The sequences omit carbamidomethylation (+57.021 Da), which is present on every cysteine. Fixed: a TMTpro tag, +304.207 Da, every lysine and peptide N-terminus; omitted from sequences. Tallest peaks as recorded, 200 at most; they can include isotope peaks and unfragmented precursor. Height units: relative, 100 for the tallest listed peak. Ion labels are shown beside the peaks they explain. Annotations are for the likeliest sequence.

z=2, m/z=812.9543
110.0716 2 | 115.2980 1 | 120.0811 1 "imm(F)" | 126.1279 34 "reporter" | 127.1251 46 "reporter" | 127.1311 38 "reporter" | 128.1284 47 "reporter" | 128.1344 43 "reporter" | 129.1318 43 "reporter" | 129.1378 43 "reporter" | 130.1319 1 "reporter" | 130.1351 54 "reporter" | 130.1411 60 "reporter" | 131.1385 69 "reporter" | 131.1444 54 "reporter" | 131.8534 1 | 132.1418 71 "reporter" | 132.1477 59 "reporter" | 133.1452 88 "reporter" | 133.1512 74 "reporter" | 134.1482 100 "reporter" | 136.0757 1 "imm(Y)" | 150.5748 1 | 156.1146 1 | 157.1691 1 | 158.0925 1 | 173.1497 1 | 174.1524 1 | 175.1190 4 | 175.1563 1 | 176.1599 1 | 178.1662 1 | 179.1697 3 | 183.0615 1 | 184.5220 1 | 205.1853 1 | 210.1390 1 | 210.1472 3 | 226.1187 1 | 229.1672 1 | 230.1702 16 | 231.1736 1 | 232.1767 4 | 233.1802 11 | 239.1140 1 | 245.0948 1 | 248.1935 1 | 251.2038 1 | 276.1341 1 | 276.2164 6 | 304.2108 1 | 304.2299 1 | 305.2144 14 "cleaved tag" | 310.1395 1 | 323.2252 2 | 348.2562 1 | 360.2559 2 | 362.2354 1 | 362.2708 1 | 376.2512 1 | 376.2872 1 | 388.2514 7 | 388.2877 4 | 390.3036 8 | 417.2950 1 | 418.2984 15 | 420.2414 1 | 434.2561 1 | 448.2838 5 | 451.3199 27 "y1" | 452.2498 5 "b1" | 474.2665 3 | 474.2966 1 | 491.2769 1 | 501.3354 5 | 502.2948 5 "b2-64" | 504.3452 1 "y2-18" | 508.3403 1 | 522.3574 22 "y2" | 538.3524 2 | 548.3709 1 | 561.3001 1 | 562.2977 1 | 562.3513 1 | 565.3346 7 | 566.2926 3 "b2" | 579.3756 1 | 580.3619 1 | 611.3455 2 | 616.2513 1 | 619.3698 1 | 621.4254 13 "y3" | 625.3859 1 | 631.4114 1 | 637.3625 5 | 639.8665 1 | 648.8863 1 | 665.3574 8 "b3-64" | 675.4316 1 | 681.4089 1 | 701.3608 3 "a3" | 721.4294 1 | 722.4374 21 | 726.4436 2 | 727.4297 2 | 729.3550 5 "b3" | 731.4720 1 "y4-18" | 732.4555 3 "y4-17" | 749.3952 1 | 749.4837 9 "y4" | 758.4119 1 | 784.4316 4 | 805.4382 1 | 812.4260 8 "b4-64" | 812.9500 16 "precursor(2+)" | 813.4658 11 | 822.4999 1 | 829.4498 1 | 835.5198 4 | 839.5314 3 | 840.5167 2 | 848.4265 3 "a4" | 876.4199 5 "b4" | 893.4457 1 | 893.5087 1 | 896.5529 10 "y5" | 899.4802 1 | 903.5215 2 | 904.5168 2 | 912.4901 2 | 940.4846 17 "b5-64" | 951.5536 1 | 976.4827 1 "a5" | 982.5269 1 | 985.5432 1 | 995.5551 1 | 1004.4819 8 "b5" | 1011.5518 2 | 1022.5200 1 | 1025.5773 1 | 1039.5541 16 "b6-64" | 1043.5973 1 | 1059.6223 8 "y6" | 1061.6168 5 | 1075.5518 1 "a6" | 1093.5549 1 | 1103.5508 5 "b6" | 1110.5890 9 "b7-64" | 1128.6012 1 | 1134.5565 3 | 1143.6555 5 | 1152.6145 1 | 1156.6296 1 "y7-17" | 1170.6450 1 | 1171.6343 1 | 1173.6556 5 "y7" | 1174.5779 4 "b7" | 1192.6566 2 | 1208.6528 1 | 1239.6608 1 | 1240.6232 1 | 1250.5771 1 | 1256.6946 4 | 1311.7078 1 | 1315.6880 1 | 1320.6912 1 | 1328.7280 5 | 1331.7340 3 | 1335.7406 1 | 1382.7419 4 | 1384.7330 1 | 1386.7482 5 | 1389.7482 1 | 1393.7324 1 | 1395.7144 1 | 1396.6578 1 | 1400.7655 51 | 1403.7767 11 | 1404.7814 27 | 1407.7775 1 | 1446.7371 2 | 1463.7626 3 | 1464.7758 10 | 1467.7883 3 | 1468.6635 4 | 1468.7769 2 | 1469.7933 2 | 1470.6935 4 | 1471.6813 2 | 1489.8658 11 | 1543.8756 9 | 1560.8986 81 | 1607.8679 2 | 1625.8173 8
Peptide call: M[+15.9949]NYFQVAK, confident, 99%
Modified residues: oxidation on M1
Formula: C62[13C]14H119N13[15N]4O19S
Share of listed intensity explained: 70%
Bond coverage: 7 of 7
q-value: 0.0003
Protein match: Ubiquitin carboxyl-terminal hydrolase 7 (USP7, A0A9F3W0C3)
Residues: 779-786

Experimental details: Species of origin: Python bivittatus. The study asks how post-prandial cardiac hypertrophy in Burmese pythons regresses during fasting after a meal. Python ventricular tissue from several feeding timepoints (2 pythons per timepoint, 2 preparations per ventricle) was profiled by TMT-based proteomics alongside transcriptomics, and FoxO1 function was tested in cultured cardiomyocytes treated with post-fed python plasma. Cleavage enzyme: trypsin. Measurements were performed with Q Exactive HF-X as the instrument. These are deconvoluted peaks, so an ion of higher charge, the precursor included, can appear at its 1+ m/z.